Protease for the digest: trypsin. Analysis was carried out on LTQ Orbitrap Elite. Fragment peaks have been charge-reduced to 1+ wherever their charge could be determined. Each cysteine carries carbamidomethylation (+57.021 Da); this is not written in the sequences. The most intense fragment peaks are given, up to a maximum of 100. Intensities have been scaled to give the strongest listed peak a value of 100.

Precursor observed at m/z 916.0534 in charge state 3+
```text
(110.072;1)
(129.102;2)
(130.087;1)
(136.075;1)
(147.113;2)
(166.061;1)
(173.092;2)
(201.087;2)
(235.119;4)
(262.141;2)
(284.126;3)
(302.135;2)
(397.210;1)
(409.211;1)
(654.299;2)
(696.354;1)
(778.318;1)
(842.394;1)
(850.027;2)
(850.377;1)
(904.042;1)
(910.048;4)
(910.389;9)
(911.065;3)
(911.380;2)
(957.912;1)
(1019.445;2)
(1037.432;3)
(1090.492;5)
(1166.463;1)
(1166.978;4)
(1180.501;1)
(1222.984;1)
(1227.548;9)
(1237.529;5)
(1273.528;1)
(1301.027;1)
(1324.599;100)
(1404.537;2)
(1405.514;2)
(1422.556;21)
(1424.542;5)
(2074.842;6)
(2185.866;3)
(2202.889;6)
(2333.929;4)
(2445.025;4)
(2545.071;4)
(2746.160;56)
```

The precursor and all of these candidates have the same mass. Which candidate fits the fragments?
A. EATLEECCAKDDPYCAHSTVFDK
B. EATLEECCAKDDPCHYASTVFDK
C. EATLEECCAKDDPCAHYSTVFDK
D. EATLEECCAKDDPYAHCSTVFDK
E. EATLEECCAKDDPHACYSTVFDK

E fits best.

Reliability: 99%
Peak labels:
110.072  immonium H
129.102  y1-H2O
130.087  y1-NH3
136.075  immonium Y
147.113  y1
173.092  a2
201.087  b2
235.119  int(PH)
262.141  y2
284.126  b3-H2O
302.135  b3
397.210  b4-H2O
409.211  y3
654.299  y11-NH3²⁺
696.354  y6
842.394  y7-NH3
910.048  prec-H2O³⁺
910.389  prec-NH3³⁺
1019.445  y8
1037.432  y17²⁺
1090.492  y9
1166.463  y19²⁺
1227.548  y10
1273.528  y21²⁺
1324.599  y11
1404.537  b12-H2O
1405.514  b12-NH3
1422.556  b12
2185.866  y18-NH3
2202.889  y18
2445.025  y20
2746.160  prec